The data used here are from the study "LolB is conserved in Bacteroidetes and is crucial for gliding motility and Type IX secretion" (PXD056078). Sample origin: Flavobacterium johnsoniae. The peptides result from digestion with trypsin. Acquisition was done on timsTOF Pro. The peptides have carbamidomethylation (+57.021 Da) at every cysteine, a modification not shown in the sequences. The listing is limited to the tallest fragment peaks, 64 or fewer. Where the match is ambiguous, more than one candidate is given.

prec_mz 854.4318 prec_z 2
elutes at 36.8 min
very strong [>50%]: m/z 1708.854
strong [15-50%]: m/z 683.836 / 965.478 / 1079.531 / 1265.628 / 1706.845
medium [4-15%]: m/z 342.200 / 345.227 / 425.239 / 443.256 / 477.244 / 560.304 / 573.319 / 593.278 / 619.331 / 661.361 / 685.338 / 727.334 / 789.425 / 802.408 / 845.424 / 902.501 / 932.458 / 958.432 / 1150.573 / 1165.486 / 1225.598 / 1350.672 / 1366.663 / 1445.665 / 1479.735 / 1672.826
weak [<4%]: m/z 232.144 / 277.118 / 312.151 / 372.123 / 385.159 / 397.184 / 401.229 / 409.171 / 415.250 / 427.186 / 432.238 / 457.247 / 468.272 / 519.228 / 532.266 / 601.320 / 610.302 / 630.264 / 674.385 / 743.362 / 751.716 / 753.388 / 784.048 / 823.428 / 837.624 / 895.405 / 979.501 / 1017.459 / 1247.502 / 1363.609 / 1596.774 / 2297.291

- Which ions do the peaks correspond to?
  - 232.144: y2
- 342.200: b3
- 345.227: y3
- 425.239: b4-H2O
- 443.256: b4
- 674.385: y6
- 683.836: y12^2+
- 743.362: b7
- 845.424: p-H2O^2+
- 1017.459: b9-NH3
- 1079.531: y9
- 1150.573: y10
- 1265.628: y11
- 1366.663: y12
- 1479.735: y13

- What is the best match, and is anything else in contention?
  LDITN[+0.9840]ANYQTEVLGR
Confidence: 95%
Could also be: LDITNAN[+0.9840]YQTEVLGR, 5%

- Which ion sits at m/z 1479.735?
  m/z 1479.735, ion y13, the last 13 residues (ITNANYQTEVLGR), charge 1+.

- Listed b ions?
  b3, b4 and b7.